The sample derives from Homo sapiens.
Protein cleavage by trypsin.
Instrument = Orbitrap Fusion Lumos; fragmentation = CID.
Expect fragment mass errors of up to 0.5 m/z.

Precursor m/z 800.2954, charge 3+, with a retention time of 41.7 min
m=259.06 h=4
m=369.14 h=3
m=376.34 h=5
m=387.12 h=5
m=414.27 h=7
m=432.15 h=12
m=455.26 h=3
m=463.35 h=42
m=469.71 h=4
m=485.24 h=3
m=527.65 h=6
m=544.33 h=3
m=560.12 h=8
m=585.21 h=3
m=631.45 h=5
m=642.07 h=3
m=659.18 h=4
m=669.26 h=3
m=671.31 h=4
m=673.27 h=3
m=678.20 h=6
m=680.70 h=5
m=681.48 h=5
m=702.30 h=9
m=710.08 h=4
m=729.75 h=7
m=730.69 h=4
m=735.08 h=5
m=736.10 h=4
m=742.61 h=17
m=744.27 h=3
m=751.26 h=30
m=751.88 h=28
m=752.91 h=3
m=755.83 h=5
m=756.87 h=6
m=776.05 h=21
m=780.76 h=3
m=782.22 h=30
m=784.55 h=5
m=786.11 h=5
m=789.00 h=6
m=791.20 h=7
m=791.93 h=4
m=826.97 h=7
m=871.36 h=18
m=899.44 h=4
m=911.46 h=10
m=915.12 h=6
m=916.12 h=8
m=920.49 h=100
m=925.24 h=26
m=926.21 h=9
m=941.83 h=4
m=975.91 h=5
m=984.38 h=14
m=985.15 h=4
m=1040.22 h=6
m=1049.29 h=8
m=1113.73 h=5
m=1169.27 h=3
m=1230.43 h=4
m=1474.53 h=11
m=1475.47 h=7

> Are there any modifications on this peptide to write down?
Yes: acetylation on the N-terminus and phosphorylation on S16.

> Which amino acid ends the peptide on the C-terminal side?
Arginine (R)

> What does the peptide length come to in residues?
Number of residues: 21.

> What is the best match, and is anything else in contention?
[+42.0106]-MEEQPQMQDADEPADS[+79.9663]GGEGR, probability 99%

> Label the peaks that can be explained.
432.15 = b3; 463.35 = y9^2+; 527.65 = y10^2+; 544.33 = y6-H3PO4; 560.12 = b4; 585.21 = y11^2+; 642.07 = y6; 659.18 = y7-H3PO4; 673.27 = b11^2+; 678.20 = y13^2+; 742.61 = y14^2+; 871.36 = y17-H3PO4^2+; 911.46 = y17-H2O^2+; 916.12 = b7; 920.49 = y17^2+; 925.24 = y9; 926.21 = y9 isotope; 984.38 = y18^2+; 1049.29 = y19^2+; 1169.27 = y11; 1230.43 = b10; 1474.53 = b12; 1475.47 = b12 isotope

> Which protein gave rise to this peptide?
Centromere protein H (CENPH, Q9H3R5), residues 1 to 21.

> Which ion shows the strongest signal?
Identity of m/z 920.49: y17^2+ - the last 17 residues (PQMQDADEPADSGGEGR), charge 2+.

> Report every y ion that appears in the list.
y6, y9, y10, y11, y13, y14, y17, y18 and y19.

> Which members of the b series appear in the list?
b3, b4, b7, b10, b11 and b12.